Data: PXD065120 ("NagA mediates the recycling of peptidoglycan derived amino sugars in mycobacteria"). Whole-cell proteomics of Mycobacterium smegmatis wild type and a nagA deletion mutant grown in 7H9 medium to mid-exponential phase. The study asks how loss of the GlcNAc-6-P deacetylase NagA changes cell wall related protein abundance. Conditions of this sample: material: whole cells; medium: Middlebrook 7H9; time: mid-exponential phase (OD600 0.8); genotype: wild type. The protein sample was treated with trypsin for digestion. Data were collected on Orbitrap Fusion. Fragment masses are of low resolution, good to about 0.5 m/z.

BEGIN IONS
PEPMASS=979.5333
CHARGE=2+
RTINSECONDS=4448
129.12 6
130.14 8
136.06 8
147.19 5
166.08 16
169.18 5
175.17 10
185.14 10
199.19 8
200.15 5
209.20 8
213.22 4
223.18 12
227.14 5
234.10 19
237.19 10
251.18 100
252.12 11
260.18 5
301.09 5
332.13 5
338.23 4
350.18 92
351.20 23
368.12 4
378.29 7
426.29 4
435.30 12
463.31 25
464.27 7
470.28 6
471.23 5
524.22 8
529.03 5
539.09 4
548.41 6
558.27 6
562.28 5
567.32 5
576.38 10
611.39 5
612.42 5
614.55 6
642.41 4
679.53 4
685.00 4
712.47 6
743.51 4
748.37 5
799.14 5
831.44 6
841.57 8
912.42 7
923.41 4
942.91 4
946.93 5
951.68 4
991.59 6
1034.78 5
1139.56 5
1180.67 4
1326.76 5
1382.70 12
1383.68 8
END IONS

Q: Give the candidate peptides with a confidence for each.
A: LHVIIGDANLAETSTYLK (99%)

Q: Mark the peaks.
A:
ion	m/z
y1-18	129.12
y1-17	130.14
Imm-Y	136.06
y1	147.19
a2	223.18
b2-17	234.10
b2	251.18
y2	260.18
b3-18	332.13
b3	350.18
b3 M+1	351.20
a4	435.30
b4	463.31
b4 M+1	464.27
y4	524.22
a5	548.41
b5	576.38
y5	611.39
y6	712.47
y7	841.57
y8	912.42
y10	1139.56
y13	1382.70
y13 M+1	1383.68

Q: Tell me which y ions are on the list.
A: y1, y2, y4, y5, y6, y7, y8, y10 and y13.